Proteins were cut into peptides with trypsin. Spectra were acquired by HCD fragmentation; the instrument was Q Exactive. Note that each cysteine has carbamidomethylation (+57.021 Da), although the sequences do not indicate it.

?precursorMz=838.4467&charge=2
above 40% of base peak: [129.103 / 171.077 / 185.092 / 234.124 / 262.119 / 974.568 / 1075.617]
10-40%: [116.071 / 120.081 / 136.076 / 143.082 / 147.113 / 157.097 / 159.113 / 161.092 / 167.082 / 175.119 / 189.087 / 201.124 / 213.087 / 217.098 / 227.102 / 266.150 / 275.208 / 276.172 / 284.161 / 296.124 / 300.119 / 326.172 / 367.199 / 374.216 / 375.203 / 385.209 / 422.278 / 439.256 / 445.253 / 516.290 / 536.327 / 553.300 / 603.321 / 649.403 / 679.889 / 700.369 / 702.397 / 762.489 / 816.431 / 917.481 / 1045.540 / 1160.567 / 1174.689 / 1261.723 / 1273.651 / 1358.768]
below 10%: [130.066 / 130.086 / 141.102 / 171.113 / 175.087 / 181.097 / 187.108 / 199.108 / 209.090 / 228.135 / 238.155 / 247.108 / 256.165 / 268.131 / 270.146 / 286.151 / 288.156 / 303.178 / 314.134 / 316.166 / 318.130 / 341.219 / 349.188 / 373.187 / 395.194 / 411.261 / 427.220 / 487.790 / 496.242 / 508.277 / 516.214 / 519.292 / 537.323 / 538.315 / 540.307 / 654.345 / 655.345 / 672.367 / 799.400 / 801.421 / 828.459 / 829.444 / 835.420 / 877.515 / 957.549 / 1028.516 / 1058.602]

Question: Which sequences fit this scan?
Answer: STEPSVTPDLLNFKK
Certainty: 99%

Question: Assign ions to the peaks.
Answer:
- 120.081: imm. F
- 129.103: y1-H2O
- 130.086: y1-NH3
- 147.113: y1
- 161.092: a2
- 171.077: b2-H2O
- 189.087: b2
- 266.150: int(PSV-H2O)
- 270.146: int(SVT-H2O)
- 275.208: y2
- 284.161: int(PSV)
- 288.156: int(SVT)
- 296.124: int(EPS-H2O)
- 300.119: b3-H2O
- 314.134: int(EPS)
- 318.130: b3
- 326.172: int(PDL)
- 341.219: int(LLN)
- 375.203: int(LNF)
- 385.209: int(PSVT)
- 422.278: y3
- 427.220: int(TPDL)
- 439.256: int(PDLL)
- 487.790: y8^2
- 519.292: y4-NH3
- 538.315: y9^2
- 553.300: int(PDLLN)
- 649.403: y5
- 679.889: y12^2
- 700.369: int(PDLLNF)
- 762.489: y6
- 829.444: precursor-H2O^2
- 877.515: y7
- 957.549: y8-NH3
- 974.568: y8
- 1075.617: y9
- 1174.689: y10
- 1261.723: y11
- 1358.768: y12

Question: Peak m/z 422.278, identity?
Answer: The ion at m/z 422.278 is y3, corresponding to the last 3 residues (FKK), charge 1+.

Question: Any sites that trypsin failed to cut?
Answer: Missed cleavage count: 1; located after K14.